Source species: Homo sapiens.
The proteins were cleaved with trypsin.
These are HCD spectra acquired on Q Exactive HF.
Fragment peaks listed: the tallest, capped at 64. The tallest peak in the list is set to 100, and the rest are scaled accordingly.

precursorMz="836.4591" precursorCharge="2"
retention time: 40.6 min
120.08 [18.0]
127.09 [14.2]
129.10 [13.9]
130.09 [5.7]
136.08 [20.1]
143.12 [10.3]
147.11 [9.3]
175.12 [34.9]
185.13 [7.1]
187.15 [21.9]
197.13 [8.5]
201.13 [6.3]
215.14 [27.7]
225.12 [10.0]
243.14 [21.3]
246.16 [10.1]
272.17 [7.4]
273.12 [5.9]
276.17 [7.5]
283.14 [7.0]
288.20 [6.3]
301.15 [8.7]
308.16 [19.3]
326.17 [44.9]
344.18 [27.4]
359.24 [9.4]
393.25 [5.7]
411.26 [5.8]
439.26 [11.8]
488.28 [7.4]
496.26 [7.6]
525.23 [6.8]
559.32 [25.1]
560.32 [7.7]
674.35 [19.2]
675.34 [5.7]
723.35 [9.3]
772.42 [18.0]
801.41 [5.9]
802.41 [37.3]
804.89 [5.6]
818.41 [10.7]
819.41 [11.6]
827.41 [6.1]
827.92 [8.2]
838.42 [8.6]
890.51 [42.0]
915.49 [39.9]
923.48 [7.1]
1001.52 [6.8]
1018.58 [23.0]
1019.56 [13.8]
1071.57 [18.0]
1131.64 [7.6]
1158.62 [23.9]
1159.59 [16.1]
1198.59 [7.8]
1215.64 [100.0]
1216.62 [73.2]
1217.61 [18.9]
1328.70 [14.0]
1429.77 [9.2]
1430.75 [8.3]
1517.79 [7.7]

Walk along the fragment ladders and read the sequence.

A precursor at m/z 836.4591 with charge 2+ means a neutral mass of 1670.904 Da.

y ladder, starting at 19.018 for water plus a proton, read from the C-terminus:
y1 175.12: +156.10 = R
y2 246.16: +71.04 = A
y3 359.24: +113.08 = L/I
y4 488.28: +129.04 = E
y5 559.32: +71.04 = A
y6 674.35: +115.03 = D
y7 802.41: +128.06 = Q
y8 915.49: +113.08 = L/I
y? 1071.57: +156.08 = a mass that would fit G + V
y? 1158.62: +87.05 = S
y? 1215.64: +57.02 = G
y? 1429.77: +214.13 = a mass that would fit L/I + T
Delta (MH+ - last y): 242.14 = a mass that would fit E + L/I, or K + N

The b-ion series, read from the N-terminus, with a start of 1.007 (one proton):
b2 243.14: +242.13 = a mass that would fit E + L/I, or K + N
b3 344.18: +101.04 = T

Between the cleavages of b 344.18 and y 1215.64, by the precursor mass: 113.10 = L/I

Result: [gap 242.13]TLGS[gap 156.08]LQDAELAR, incomplete where a mass is shown. Each L may be isoleucine.

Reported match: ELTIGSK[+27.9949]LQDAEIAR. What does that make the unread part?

242.13 Da is EL, whose residues add up to 242.127.
156.08 Da is K[+27.9949], whose residues add up to 156.090.
Total: 1670.884 Da calculated, 1670.904 Da from the precursor.

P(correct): 90%
Peak assignments: 175.12 y1+ | 246.16 y2+ | 359.24 y3+ | 488.28 y4+ | 559.32 y5+ | 674.35 y6+ | 802.41 y7+ | 915.49 y8+ | 1071.57 y9+ | 1158.62 y10+ | 1215.64 y11+ | 1328.70 y12+ | 1429.77 y13+ | 243.14 b2+ | 344.18 b3+ | 1198.59 y11-NH3+ | 225.12 b2-H2O+ | 326.17 b3-H2O+ | 439.26 b4-H2O+ | 215.14 a2+ | 185.13 internal IA | 283.14 internal GSK[+27.9949]-H2O | 301.15 internal GSK[+27.9949]